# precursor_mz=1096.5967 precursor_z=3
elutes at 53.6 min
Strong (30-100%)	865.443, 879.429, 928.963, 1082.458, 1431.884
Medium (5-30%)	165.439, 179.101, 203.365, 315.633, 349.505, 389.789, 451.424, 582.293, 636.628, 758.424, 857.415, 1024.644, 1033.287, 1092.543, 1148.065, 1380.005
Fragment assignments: 582.293 b_10++; 879.429 b_15++; 928.963 b_16++; 1024.644 y_9+; 1092.543 b_9+; 1431.884 y_13+
Matches:
* LRENDLDVHALFNGYVPNPVLVIIDVQPK (confidence 60%)
Observed mass: 3286.768 Da

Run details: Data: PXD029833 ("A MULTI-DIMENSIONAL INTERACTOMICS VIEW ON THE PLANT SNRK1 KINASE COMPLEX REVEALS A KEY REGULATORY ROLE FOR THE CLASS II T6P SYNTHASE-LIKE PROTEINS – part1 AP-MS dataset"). The sample originates from Arabidopsis thaliana. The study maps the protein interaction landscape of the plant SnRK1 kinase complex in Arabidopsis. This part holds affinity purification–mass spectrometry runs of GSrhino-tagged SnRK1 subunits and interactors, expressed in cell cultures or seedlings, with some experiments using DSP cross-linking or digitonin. The proteins had been digested by trypsin.